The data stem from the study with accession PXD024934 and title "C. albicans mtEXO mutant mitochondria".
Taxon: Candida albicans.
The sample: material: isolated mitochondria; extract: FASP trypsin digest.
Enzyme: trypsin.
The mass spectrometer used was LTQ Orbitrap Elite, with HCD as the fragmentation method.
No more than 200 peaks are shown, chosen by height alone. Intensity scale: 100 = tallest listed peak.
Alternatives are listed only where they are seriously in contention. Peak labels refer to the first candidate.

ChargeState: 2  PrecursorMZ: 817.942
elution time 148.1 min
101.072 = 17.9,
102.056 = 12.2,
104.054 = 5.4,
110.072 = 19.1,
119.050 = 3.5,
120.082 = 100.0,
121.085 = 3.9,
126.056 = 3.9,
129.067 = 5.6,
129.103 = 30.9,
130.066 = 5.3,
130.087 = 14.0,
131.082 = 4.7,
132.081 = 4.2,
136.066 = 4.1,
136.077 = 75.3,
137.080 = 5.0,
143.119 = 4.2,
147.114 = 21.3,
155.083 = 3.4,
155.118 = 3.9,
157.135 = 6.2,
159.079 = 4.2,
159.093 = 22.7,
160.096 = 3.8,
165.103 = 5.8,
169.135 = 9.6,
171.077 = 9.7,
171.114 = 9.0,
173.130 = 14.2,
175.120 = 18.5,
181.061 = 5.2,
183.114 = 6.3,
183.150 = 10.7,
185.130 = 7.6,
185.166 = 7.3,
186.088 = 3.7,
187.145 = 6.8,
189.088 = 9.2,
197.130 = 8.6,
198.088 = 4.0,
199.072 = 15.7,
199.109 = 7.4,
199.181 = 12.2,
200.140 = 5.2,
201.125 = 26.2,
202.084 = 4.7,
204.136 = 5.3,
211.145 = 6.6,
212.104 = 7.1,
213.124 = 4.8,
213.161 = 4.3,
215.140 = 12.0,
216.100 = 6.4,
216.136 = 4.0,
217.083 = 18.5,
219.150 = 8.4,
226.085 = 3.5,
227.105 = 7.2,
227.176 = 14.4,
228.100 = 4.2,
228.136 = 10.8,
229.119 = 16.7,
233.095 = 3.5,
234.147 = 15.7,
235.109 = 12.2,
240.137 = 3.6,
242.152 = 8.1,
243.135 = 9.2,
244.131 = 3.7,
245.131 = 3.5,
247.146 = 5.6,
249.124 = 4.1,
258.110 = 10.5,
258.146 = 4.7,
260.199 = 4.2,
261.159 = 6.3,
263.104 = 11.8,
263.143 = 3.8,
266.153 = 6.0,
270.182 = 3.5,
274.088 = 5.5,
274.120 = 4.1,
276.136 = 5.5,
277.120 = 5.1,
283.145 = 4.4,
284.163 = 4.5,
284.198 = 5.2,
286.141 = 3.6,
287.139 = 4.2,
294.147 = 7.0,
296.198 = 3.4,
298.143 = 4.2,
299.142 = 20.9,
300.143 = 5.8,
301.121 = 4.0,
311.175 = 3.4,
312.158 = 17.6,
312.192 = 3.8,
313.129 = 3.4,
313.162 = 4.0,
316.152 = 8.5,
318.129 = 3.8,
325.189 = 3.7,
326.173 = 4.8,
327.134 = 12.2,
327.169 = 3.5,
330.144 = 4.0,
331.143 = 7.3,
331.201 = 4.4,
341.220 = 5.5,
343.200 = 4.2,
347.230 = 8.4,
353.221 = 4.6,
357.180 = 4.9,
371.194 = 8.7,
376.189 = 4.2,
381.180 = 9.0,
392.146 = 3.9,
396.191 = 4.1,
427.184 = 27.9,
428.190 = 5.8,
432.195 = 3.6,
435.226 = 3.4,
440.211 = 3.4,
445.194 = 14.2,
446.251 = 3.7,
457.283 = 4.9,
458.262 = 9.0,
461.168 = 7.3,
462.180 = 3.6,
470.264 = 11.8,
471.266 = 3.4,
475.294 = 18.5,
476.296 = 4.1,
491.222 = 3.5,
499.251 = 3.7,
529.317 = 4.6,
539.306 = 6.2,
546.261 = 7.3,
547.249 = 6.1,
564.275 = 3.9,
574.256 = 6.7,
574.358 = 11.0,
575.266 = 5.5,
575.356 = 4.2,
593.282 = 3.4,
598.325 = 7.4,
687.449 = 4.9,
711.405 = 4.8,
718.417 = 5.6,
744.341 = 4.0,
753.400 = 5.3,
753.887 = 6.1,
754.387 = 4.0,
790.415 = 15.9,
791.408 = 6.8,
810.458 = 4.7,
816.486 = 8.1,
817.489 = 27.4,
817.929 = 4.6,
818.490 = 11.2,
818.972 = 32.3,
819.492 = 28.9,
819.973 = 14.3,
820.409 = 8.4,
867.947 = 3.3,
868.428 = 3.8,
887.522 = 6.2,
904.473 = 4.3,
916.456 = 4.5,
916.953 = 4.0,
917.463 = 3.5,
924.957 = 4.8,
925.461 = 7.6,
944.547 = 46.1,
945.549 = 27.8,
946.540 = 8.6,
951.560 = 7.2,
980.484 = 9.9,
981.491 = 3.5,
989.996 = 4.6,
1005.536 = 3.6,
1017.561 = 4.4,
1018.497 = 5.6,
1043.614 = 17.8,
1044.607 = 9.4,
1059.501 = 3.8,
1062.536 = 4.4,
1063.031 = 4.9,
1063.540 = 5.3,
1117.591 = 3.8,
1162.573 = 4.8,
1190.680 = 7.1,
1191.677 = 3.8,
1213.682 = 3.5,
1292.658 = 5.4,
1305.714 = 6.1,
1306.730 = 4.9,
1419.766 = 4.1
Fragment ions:
mz,ion
120.082,imm F
944.547,y9
129.103,y1-H2O
427.184,b4-H2O
945.549,y9 13C
147.114,y1
475.294,y4
217.083,b2
101.072,imm Q
1043.614,y10
312.158,b3-H2O
234.147,y2
199.072,b2-H2O
445.194,b4
130.087,y1-NH3
102.056,a1
470.264,int(ELVQ)
574.358,y5
228.136,int(VGA)
258.110,int(GAE)
189.088,a2
458.262,y4-NH3
371.194,int(GAEL)
316.152,int(SLD)
347.230,y3
1190.680,y11
574.256,b5-H2O
887.522,y8
1305.714,y12
428.190,b4-H2O 13C
341.220,int(LVQ)
457.283,y4-H2O
357.180,int(VGAE)
687.449,y6
376.189,int(LDF)
298.143,int(SLD-H2O)
476.296,y4 13C
313.162,b3-H2O 13C
216.136,y2-H2O
121.085,imm F 13C
1191.677,y11 13C
471.266,int(ELVQ) 13C
What it could be:
* ESLDFVGAELVQLSK [0.99]
Molecular formula: C73H119N17O25; Bond coverage: 12 of 14; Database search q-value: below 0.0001; Order taken from the database: E1-S2, A8-E9